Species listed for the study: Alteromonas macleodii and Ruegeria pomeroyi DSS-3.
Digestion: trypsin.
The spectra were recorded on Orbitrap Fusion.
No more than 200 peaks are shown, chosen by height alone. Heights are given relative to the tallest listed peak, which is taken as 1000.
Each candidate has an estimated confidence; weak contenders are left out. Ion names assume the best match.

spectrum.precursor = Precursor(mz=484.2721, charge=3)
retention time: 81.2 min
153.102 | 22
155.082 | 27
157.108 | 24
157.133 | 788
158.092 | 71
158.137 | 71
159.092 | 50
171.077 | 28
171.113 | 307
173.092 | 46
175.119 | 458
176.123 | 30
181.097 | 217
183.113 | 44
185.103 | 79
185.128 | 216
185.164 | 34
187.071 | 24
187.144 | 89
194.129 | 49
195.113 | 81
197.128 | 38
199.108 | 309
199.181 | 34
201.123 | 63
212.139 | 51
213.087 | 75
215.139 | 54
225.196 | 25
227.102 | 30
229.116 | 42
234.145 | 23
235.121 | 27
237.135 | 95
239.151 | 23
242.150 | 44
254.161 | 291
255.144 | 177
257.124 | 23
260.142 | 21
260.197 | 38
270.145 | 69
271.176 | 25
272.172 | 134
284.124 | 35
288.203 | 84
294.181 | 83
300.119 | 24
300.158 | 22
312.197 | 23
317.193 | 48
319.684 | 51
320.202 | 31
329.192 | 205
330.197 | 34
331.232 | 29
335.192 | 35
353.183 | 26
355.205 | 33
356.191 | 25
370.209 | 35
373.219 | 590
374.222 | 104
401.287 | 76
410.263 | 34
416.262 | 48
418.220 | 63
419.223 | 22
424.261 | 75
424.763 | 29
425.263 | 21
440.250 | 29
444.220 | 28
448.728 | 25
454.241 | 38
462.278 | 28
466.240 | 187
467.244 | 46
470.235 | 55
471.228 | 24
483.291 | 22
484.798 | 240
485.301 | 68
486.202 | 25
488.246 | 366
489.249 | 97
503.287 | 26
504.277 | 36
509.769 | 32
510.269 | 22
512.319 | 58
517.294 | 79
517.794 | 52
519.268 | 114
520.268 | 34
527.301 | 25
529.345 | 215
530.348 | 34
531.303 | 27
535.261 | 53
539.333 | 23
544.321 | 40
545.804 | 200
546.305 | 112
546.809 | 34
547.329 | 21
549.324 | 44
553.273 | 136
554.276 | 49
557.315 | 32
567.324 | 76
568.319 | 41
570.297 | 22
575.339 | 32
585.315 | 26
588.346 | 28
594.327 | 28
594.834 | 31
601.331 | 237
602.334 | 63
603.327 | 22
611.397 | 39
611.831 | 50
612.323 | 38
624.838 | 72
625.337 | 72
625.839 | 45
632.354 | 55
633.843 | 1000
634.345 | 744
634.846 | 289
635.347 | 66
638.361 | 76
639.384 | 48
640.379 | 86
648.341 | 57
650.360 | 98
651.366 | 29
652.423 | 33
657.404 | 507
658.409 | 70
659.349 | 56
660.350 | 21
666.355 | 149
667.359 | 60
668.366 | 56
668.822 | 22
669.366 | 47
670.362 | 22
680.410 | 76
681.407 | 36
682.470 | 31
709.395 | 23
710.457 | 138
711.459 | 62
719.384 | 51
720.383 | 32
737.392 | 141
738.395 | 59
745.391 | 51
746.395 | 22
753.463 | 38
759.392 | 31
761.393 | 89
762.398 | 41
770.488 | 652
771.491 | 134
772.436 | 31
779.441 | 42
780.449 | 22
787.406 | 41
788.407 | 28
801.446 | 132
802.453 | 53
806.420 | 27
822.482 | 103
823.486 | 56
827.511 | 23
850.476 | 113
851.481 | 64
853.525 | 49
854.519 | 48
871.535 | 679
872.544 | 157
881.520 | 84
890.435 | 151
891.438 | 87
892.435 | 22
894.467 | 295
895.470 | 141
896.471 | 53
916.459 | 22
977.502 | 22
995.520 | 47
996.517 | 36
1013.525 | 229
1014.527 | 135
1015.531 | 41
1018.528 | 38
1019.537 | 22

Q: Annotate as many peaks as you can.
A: 175.119 y1+ | 272.172 y2+ | 373.219 y3+ | 488.246 y4+ | 601.331 y5+ | 801.446 y7+ | 1013.525 y9+ | 585.315 y10++ | 633.843 y11++ | 185.128 b2+ | 650.360 b6+ | 737.392 b7+ | 850.476 b8+ | 157.108 y1-H2O+ | 158.092 y1-NH3+ | 254.161 y2-H2O+ | 255.144 y2-NH3+ | 355.205 y3-H2O+ | 356.191 y3-NH3+ | 470.235 y4-H2O+ | 995.520 y9-H2O+ | 624.838 y11-H2O++ | 632.354 b6-H2O+ | 719.384 b7-H2O+ | 157.133 a2+ | 709.395 a7+ | 822.482 a8+ | 300.119 int. PDS | 466.240 int. PRPD | 553.273 int. PRPDS | 666.355 int. PRPDSL | 158.137 a2+ iso1 | 176.123 y1+ iso1 | 374.222 y3+ iso1 | 467.244 int. PRPD iso1 | 489.249 y4+ iso1 | 554.276 int. PRPDS iso1 | 602.334 y5+ iso1 | 625.337 y11-H2O++ iso1 | 625.839 y11-H2O++ iso2 | 634.345 y11++ iso1 | 634.846 y11++ iso2 | 635.347 y11++ iso3 | 651.366 b6+ iso1 | 667.359 int. PRPDSL iso1 | 720.383 b7-H2O+ iso1 | 738.395 b7+ iso1 | 802.453 y7+ iso1 | 823.486 a8+ iso1 | 851.481 b8+ iso1 | 996.517 y9-H2O+ iso1 | 1014.527 y9+ iso1 | 1015.531 y9+ iso2

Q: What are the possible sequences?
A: ALPRPDSLLDTPR - very strong
Likely also present: PTIQQLIR (2+), giving 199.108 b2+ | 288.203 y2+ | 401.287 y3+ | 440.250 b4+ | 529.345 y4+ | 657.404 y5+ | 770.488 y6+ | 871.535 y7+